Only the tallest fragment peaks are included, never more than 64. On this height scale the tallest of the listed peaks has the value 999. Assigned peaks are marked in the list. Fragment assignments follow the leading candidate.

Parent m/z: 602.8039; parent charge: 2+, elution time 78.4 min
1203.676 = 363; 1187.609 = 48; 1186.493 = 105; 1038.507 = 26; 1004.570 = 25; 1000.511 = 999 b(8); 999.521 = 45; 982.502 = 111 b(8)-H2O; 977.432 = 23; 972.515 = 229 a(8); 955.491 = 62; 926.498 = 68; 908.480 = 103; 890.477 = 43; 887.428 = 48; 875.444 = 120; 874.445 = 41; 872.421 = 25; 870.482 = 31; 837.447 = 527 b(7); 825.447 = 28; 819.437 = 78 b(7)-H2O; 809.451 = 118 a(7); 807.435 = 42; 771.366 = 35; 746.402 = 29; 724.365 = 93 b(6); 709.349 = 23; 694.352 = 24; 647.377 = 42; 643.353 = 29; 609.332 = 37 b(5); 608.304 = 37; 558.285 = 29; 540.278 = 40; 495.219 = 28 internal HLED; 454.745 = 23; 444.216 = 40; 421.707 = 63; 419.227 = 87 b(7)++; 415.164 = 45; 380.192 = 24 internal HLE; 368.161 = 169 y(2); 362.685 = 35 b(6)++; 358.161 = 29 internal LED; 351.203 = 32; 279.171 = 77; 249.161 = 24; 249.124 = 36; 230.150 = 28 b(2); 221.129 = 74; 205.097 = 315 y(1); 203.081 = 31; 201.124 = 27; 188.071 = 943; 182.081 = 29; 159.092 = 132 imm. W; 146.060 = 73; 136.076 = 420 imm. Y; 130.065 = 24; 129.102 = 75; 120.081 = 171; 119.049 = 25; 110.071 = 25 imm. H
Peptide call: KTHLEDLYW (high)
Modified residues: none
Formula: C57H81N13O16
Cleavages seen: 5 of 8
Protein: Transcription factor MafB (MAFB, Q9Y5Q3)
Residues whose order the peaks leave open: K1-T2, H3-E5

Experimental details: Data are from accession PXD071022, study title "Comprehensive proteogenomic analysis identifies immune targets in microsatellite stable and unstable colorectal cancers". Organism: Homo sapiens. Conditions of this sample: material: primary tumor tissue (colon); clinical group: colorectal adenocarcinoma; extract: HLA class I peptides (W6/32 immunoprecipitation). Enzyme field: none; sample not digested. Source instrument: Orbitrap Ascend.